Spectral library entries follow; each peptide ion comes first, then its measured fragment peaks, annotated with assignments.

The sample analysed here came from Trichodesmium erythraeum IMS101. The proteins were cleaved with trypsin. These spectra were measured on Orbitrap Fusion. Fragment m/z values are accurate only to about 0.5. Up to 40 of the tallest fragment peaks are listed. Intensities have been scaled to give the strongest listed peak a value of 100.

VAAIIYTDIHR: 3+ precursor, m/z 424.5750
129.2	9	?
136.1	34	immonium Y
143.1	39	a(2)
144.1	9	?
157.1	29	y(1)-H2O or y(2)^2
171.0	30	b(2)
172.1	5	?
175.2	38	y(1)
185.1	18	?
199.2	13	?
211.1	6	?
242.2	15	b(3)
249.1	14	?
251.1	6	?
252.2	6	?
256.1	12	?
258.2	6	?
277.2	7	?
278.1	7	?
288.2	10	?
295.1	10	y(2)-NH3
312.2	16	y(2)
327.2	6	a(4)
389.1	9	?
460.3	9	?
540.3	26	y(4)
541.3	10	y(4)+i
547.3	6	?
575.2	6	?
597.3	5	?
641.3	51	y(5)
642.3	21	y(5)+i
786.4	9	y(6)-H2O
787.3	11	y(6)-NH3
804.3	100	y(6)
805.4	53	y(6)+i
806.4	12	?
900.4	6	y(7)-NH3
917.4	38	y(7)
918.4	24	y(7)+i
Match probability: 99%

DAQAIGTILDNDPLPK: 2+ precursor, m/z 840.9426
129.2	17	?
147.1	16	y(1)
159.0	15	a(2)
173.2	21	?
175.1	16	?
187.1	24	b(2)
200.1	21	?
201.1	17	?
244.1	63	y(2)
315.1	71	b(3)
343.1	19	?
345.0	18	?
357.2	34	y(3)
386.1	76	b(4)
387.2	21	b(4)+i
425.1	16	?
454.2	100	y(4)
455.3	27	y(4)+i
470.3	15	?
509.2	19	?
545.2	16	?
652.3	15	?
666.2	22	?
683.3	25	y(6)
698.1	31	?
701.7	14	?
726.7	28	?
740.3	15	?
765.2	20	?
773.1	29	?
798.4	16	y(7)
838.5	18	?
848.4	27	?
867.7	15	?
911.4	34	y(8)
959.6	17	?
978.8	19	?
1021.4	22	?
1182.5	51	y(11)
1183.6	20	y(11)+i
Match probability: 99%

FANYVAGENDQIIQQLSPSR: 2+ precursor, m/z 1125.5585
175.1	30	y(1)
261.2	41	?
318.1	70	?
333.0	67	b(3)
359.1	37	y(3)
403.2	35	?
419.3	67	?
446.2	49	y(4)
468.2	36	a(4)
470.2	31	?
531.3	29	?
559.4	43	y(5)
565.3	33	?
567.2	32	?
617.2	30	?
650.3	42	?
666.5	43	?
728.0	29	?
747.1	32	?
807.3	50	?
815.4	62	y(7)
821.7	30	?
827.4	35	?
872.7	49	?
903.9	34	?
911.5	36	?
928.4	44	y(8)
929.5	34	?
930.5	29	?
979.2	32	?
998.0	100	?
1033.1	30	?
1042.8	44	?
1077.5	44	?
1169.5	45	y(10)
1226.7	47	?
1584.7	71	y(14)
1655.7	44	y(15)
1656.7	34	y(15)+i
1657.4	30	?
Match probability: 99%

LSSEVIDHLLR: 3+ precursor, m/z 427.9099
129.0	8	?
147.1	9	?
157.0	11	?
173.1	20	a(2)
175.1	32	y(1)
185.1	10	?
189.1	11	?
199.1	9	?
201.1	15	b(2)
217.1	24	?
229.0	7	?
251.1	7	?
253.0	8	?
269.7	9	y(4)^2
270.2	7	?
286.1	32	?
287.1	6	?
288.2	13	y(2)
304.1	12	?
316.1	9	?
318.2	6	y(5)-H2O^2
327.1	7	y(5)^2
366.2	18	?
383.7	9	y(6)^2
384.2	12	?
401.3	22	y(3)
479.2	7	?
538.3	100	y(4)
538.7	8	?
539.3	45	?
592.3	7	?
636.3	7	y(5)-NH3
653.3	59	y(5)
654.3	26	y(5)+i
766.4	75	y(6)
767.4	53	?
768.4	9	?
865.5	35	y(7)
866.5	19	y(7)+i
994.5	9	y(8) or b(9)
Match probability: 99%